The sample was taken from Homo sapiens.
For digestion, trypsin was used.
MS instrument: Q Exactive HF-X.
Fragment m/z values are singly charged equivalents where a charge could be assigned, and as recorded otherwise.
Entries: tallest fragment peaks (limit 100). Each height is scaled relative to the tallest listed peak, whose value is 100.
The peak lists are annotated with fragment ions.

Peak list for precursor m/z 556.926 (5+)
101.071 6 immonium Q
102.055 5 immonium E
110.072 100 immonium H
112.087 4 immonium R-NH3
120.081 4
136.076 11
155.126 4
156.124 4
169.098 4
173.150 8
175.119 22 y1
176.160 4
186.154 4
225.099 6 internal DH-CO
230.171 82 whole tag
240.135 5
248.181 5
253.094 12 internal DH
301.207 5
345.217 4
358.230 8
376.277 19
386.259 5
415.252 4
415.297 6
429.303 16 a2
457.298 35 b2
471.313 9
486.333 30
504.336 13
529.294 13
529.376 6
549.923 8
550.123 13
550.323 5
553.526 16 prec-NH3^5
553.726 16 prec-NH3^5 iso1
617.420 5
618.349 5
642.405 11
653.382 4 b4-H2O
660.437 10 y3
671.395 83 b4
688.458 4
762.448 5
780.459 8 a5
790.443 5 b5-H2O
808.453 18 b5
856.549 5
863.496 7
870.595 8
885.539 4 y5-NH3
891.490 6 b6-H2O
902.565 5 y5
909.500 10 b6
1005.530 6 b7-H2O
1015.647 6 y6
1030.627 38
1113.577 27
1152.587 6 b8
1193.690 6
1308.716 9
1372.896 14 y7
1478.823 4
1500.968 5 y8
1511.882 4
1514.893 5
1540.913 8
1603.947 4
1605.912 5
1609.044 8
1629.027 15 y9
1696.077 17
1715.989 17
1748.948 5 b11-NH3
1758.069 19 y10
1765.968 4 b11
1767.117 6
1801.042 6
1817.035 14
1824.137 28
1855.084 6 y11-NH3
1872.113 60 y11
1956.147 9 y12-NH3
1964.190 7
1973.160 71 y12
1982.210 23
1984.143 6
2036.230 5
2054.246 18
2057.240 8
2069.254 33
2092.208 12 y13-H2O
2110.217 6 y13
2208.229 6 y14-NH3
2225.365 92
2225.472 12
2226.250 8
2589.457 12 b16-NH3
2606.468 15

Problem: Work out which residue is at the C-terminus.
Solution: That is arginine (R).

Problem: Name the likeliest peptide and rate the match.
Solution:
- (tmt)-NIVDHTNEQQK(tmt)ILEQK(tmt)R (confidence 0.99)

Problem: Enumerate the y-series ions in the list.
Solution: y1, y3, y5, y6, y7, y8, y9, y10, y11, y12 and y13.

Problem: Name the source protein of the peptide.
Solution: Kinesin-like protein KIF3B (KIF3B, O15066), residues 480 to 496.

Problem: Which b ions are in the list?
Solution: b2, b4, b5, b6, b8 and b11.